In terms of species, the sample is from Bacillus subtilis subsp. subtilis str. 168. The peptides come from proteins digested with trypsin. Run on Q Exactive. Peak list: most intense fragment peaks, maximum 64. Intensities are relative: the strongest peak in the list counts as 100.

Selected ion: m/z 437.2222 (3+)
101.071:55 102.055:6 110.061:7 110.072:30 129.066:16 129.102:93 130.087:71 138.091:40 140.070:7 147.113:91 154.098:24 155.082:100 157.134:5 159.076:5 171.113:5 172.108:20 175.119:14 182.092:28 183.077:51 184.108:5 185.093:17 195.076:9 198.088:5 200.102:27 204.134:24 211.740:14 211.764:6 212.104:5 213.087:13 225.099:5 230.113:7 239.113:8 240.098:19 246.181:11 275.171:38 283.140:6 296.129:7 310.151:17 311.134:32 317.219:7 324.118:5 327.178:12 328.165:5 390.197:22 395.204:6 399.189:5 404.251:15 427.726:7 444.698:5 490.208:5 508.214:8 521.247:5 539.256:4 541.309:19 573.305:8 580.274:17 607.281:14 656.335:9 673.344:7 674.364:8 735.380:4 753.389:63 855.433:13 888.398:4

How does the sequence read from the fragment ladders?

Taking the precursor at m/z 437.2222 with its charge of 3+, we get a neutral mass of 1308.645 Da.

From the C-terminus, the y series, with water plus one proton (19.018) as its origin:
y1 147.113: +128.095 = K
y2 246.181: +99.068 = V
y3 317.219: +71.038 = A
y4 404.251: +87.032 = S
y5 541.309: +137.058 = H
y6 656.335: +115.026 = D
y7 753.389: +97.054 = P
Final y -> MH+: 556.26 = a stretch that the mass alone does not identify

b series, read from the N-terminus, starting from a proton (1.007):
b2 200.102: +199.095 = a mass that would fit A + Q
b3 328.165: +128.063 = Q

From b 328.165, y 753.389 and the neutral mass: 229.11 = a mass that would fit Q + T

Combined: <gap 199.095>Q<gap 229.11>PDHSAVK. These steps give only the mass of each gap.

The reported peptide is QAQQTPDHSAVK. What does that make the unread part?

199.095 = QA (calculated 199.096)
229.11 = QT (calculated 229.106)
Total: 1308.642 Da calculated, 1308.645 Da from the precursor.

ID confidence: 0.99
Interpreted peaks: 147.113 = y1, 246.181 = y2, 317.219 = y3, 404.251 = y4, 541.309 = y5, 656.335 = y6, 753.389 = y7, 427.726 = y8^2, 200.102 = b2, 328.165 = b3, 129.102 = y1-18, 130.087 = y1-17, 735.380 = y7-18, 182.092 = b2-18, 183.077 = b2-17, 310.151 = b3-18, 311.134 = b3-17, 539.256 = b5-18, 888.398 = b8-18, 444.698 = b8-18^2, 101.071 = a1, 172.108 = a2, 159.076 = SA internal, 171.113 = AV internal, 185.093 = PD-28 internal, 212.104 = QT-18 internal, 213.087 = PD internal, 225.099 = HS internal, 230.113 = QT internal, 395.204 = HSAV internal, 508.214 = PDHSA internal, 607.281 = PDHSAV internal, 110.072 = imm H